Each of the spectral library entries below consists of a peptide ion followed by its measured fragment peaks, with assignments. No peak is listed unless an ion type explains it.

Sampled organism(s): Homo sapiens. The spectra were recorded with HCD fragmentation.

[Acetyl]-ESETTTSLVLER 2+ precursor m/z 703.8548
> 144.065|9 [a1]
> 171.076|3 [int. TS-H2O]
> 172.060|33 [b1]
> 175.119|26 [y1]
> 189.086|15 [int. TS]
> 199.071|18 [int. SE-H2O]
> 217.082|36 [int. SE]
> 231.098|2 [a2]
> 241.081|24 [b2-H2O]
> 259.092|22 [b2]
> 300.118|17 [int. SET-H2O]
> 304.161|28 [y2]
> 318.130|17 [int. SET]
> 360.138|2 [a3]
> 370.124|33 [b3-H2O]
> 388.134|18 [b3]
> 417.245|55 [y3]
> 461.186|2 [a4]
> 471.171|18 [b4-H2O]
> 489.182|19 [b4]
> 516.313|47 [y4]
> 572.219|30 [b5-H2O]
> 609.321|12 [y11-H2O++]
> 629.397|36 [y5]
> 673.265|15 [b6-H2O]
> 694.850|3 [p-H2O++]
> 716.428|72 [y6]
> 760.298|7 [b7-H2O]
> 799.469|4 [y7-H2O]
> 817.475|91 [y7]
> 873.385|5 [b8-H2O]
> 900.515|6 [y8-H2O]
> 918.523|99 [y8]
> 1001.567|5 [y9-H2O]
> 1019.570|100 [y9]
> 1130.603|6 [y10-H2O]
> 1148.606|10 [y10]
> 1235.645|12 [y11]
Reliability: high